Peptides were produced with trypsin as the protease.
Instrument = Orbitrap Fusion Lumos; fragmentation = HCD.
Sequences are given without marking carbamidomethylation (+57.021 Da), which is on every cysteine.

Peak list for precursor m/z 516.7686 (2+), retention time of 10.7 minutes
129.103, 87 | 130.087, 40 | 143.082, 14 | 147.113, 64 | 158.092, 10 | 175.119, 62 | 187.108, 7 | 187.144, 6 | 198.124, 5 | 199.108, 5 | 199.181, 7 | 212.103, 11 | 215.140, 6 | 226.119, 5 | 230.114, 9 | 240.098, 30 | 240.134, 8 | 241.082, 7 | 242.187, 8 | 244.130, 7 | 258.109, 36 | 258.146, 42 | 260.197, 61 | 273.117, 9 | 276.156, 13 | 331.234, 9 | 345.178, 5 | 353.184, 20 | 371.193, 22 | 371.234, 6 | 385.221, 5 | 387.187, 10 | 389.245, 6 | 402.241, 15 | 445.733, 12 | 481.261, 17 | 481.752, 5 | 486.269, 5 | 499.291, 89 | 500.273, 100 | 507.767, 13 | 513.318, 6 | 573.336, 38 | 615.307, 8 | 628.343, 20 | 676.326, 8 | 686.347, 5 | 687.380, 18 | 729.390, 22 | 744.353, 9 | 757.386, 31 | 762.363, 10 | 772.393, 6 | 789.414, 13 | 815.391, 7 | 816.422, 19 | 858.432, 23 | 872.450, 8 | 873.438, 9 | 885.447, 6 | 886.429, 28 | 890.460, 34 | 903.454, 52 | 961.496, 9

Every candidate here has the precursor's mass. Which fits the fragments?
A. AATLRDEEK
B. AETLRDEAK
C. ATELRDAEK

AATLRDEEK, option A.

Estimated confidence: confident, 99%
Peak assignments: 129.103 [y1-18]; 130.087 [y1-17]; 143.082 [b2]; 147.113 [y1]; 226.119 [b3-18]; 244.130 [b3]; 258.146 [y2-18]; 276.156 [y2]; 385.221 [int. LRD]; 387.187 [y3-18]; 445.733 [y7(2+)]; 486.269 [int. TLRD]; 507.767 [prec-18(2+)]; 513.318 [b5]; 628.343 [b6]; 676.326 [y5]; 729.390 [a7]; 757.386 [b7]; 789.414 [y6]; 858.432 [a8]; 872.450 [y7-18]; 873.438 [y7-17]; 886.429 [b8]; 890.460 [y7]; 961.496 [y8]